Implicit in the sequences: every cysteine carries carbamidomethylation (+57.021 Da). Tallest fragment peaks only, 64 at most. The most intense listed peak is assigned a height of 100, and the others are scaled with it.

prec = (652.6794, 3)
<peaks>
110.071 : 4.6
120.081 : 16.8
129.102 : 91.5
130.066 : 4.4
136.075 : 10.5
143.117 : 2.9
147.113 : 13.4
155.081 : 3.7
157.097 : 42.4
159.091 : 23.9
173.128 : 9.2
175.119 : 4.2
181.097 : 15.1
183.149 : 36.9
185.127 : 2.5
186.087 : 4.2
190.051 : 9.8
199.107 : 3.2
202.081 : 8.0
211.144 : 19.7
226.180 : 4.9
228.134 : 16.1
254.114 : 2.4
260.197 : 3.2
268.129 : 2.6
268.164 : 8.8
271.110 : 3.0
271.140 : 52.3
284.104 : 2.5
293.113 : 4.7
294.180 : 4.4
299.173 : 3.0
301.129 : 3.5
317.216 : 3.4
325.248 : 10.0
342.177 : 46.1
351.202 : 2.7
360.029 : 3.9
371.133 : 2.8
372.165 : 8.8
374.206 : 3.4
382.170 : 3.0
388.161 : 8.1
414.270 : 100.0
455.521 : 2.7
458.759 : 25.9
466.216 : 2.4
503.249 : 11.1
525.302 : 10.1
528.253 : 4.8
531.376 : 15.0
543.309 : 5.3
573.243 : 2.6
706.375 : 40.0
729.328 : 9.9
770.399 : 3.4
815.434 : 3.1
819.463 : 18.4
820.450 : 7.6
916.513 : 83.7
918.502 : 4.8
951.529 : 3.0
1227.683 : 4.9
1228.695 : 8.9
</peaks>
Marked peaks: [(414.27, "y4"), (129.10, "a1"), (916.51, "y8"), (271.14, "b2"), (342.18, "b3"), (157.10, "b1"), (706.38, "y6"), (183.15, "internal-LP-CO"), (458.76, "y8^2"), (159.09, "immonium W"), (211.14, "internal-LP"), (819.46, "y7"), (181.10, "internal-PT-H2O"), (147.11, "y1"), (503.25, "internal-PIYE"), (136.08, "immonium Y"), (525.30, "y5-H2O"), (729.33, "b6"), (268.16, "internal-PGL"), (372.17, "internal-NAW"), (388.16, "internal-WNS"), (202.08, "internal-NS"), (543.31, "y5"), (1227.68, "y11"), (528.25, "b4"), (293.11, "internal-YE"), (186.09, "internal-NA"), (155.08, "internal-PG"), (301.13, "internal-WN"), (317.22, "y3"), (374.21, "internal-PIY"), (260.20, "y2"), (199.11, "internal-PT"), (254.11, "b2-NH3")]
Peptide matches:
- [+43.0058]-INAWNSPTLPIYEPGLK: 99%
Molecular formula: C91H138N22O26
Calculated monoisotopic mass: 1955.0153 Da
Precursor mass error: +0.6 ppm
Intensity explained: 81%
Protein match: UDP-glucose 6-dehydrogenase (UGDH, O60701)
Taxon: Homo sapiens

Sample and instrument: organism=Homo sapiens. Recorded for this sample: material: liver tissue; method: LC-MS/MS, Q Exactive HF. Proteolysis: trypsin. Ion dissociation was performed by HCD.